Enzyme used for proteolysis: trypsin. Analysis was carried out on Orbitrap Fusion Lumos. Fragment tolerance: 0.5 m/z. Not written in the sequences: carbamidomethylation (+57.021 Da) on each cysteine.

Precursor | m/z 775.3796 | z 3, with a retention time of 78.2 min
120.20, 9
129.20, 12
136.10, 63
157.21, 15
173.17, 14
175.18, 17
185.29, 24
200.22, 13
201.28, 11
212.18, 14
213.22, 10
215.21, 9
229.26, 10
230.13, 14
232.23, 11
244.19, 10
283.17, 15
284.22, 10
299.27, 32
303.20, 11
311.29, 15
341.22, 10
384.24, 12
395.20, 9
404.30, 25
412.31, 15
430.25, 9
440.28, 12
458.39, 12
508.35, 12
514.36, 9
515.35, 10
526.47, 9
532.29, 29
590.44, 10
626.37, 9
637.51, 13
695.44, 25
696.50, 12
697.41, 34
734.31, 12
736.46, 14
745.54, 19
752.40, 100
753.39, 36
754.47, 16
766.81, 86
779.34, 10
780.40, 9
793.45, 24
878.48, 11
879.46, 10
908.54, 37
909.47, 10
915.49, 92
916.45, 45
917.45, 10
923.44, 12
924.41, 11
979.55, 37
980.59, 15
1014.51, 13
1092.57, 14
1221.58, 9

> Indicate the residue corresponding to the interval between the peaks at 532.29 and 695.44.
Measured gap 163.15 versus residue mass 163.06: a match to tyrosine (Y).

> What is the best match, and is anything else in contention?
IANLFDKDYETVYGYQTAGR - very high, 99%

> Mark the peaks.
752.40 y7, 915.49 y8, 136.10 Y immonium, 916.45 y8 M+1, 753.39 y7 M+1, 299.27 b3, 532.29 y5, 695.44 y6, 404.30 y4, 185.29 b2, 175.18 y1, 412.31 b4, 157.21 a2, 1014.51 y9, 458.39 y8++, 696.50 y6 M+1, 303.20 y3, 232.23 y2, 515.35 y5-NH3, 120.20 F immonium, 514.36 y5-H2O, 215.21 y2-NH3

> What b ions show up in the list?
b2, b3 and b4.